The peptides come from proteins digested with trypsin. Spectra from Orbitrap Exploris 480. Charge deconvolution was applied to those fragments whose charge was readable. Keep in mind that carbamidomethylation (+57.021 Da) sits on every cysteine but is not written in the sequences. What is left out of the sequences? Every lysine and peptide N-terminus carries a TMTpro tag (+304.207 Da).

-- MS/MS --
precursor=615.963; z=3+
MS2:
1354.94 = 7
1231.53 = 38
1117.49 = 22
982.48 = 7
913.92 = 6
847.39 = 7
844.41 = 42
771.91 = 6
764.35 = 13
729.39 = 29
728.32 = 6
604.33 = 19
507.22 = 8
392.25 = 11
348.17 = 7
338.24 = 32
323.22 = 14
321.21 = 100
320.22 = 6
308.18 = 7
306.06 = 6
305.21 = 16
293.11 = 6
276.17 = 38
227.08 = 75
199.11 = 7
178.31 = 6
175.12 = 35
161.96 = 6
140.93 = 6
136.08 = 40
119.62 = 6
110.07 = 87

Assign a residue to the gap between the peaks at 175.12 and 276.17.
The two peaks differ by 101.05; this matches threonine (T), residue mass 101.05.

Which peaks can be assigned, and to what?
175.12	y1
276.17	y2
308.18	y5++
729.39	y6
844.41	y7
392.25	b1
604.33	b3
764.35	b4
1117.49	b7
1231.53	b8
847.39	b5-H2O
110.07	H immonium
305.21	whole tag

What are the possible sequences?
SPDCTHDNPLETR
Est. probability: 99%

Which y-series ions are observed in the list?
y1, y2, y5, y6 and y7.

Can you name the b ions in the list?
b1, b3, b4, b7 and b8.

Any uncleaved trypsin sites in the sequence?
Count: 0.